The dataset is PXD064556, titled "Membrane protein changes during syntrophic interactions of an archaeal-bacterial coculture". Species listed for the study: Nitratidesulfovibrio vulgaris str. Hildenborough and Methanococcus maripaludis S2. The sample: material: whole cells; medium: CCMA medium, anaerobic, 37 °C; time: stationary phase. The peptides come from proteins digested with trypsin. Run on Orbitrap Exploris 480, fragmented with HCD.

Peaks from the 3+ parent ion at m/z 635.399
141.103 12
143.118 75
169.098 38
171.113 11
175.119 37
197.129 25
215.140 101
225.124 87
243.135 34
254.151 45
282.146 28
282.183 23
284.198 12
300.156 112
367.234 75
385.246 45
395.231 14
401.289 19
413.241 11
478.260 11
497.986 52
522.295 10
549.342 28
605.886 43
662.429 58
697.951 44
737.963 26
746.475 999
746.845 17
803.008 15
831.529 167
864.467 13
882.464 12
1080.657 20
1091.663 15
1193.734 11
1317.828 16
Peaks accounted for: 175.119 y1, 401.289 y3, 549.342 y9^2, 605.886 y10^2, 662.429 y11^2, 697.951 y12^2, 746.475 y13^2, 831.529 y15^2, 243.135 b2, 300.156 b3, 413.241 b4, 1080.657 y9-NH3, 1193.734 y10-NH3, 737.963 y13-NH3^2, 225.124 b2-H2O, 282.146 b3-H2O, 395.231 b4-H2O, 215.140 a2, 385.246 a4, 141.103 internal-PA-CO, 143.118 internal-LG-CO, 169.098 internal-PA, 171.113 internal-LG, 282.183 internal-IPA, 284.198 internal-LGI
Best candidate: ELGIPAIIGIQRLEILR
Probability correct: 0.99
Lower-ranked matches: none
Monoisotopic mass: 1903.1619 Da | Explained intensity: 87% | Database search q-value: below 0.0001 | Taxon: Nitratidesulfovibrio vulgaris | Observed mass: 1903.175 Da | Order not shown by the fragments: E1-L2, G9-E14